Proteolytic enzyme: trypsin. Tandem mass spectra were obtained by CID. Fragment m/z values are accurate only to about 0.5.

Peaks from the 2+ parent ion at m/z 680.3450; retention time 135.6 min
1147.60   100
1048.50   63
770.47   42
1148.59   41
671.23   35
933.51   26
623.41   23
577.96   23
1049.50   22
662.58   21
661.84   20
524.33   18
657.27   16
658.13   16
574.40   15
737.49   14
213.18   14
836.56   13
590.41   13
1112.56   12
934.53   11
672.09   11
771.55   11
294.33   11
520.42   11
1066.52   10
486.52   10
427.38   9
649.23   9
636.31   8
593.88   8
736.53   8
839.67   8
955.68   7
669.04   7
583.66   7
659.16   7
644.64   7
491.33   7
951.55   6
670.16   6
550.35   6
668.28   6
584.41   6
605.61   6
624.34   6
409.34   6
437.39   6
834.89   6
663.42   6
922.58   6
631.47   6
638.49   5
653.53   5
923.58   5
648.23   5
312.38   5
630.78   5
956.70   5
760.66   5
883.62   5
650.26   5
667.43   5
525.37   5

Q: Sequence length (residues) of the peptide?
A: 11 residues.

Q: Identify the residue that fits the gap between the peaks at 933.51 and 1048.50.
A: The difference is 114.99, which corresponds to aspartate (D), residue mass 115.03.

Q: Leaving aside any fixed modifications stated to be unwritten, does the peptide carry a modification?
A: None.

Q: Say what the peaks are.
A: 524.33: y4, 623.41: y5 +V, 770.47: y6 +F, 933.51: y7 +Y, 1048.50: y8 +D, 1147.60: y9 +V, 574.40: y9 2+, 213.18: b2 +VL, 427.38: b4 +VD, 590.41: b5 +Y, 737.49: b6 +F, 836.56: b7 +V, 951.55: b8 +D, 1066.52: b9 +D, 294.33: b3-H2O or y2, 671.23: precursor-H2O 2+, 525.37: y4 M+1, 624.34: y5 M+1, 771.55: y6 M+1, 934.53: y7 M+1, 1049.50: y8 M+1, 1148.59: y9 M+1

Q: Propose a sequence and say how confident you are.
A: VLVDYFVDDFK
Assignment confidence: almost certain, 99%

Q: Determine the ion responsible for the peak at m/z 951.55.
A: The signal at m/z 951.55 corresponds to b8, namely the first 8 residues (VLVDYFVD), charge 1+.

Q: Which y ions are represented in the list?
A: y4, y5, y6, y7, y8 and y9.

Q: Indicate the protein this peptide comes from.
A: Heat shock 70 kDa protein 4L (A0A8W8KS31), residues 241 to 251; the same sequence is also encoded elsewhere (other genes: 3).

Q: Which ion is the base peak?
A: m/z 1147.60, ion y9, the last 9 residues (VDYFVDDFK), charge 1+.